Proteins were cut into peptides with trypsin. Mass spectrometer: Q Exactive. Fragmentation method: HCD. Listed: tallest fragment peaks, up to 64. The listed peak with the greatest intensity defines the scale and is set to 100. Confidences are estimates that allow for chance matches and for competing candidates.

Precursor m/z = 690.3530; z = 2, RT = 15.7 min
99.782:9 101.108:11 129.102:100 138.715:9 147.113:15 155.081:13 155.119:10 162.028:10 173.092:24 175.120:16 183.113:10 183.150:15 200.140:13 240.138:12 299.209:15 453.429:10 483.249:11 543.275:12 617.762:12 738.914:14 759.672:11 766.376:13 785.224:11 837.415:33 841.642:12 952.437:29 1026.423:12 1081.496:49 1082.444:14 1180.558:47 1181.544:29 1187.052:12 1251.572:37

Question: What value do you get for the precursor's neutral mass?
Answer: The m/z less the proton mass (1.00728), all multiplied by 2, is 1378.691 Da.

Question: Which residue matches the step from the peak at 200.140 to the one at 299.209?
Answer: It works out to 99.069, which fits valine (V) (residue mass 99.068).

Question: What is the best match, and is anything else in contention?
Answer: KAVEDATYQAGAR
How sure: secure

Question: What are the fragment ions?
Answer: {"a1": 101.108, "int. AT-H2O": 155.081, "int. AT": 173.092, "y1": 175.120, "b2-NH3": 183.113, "b2": 200.140, "b3": 299.209, "b5": 543.275, "y7": 766.376, "y8": 837.415, "y9": 952.437, "y10": 1081.496, "y11": 1180.558, "y12": 1251.572}

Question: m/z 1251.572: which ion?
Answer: The ion y12 gives the peak at m/z 1251.572; it corresponds to the last 12 residues (AVEDATYQAGAR), charge 1+.

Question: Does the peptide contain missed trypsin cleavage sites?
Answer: 1, after K1.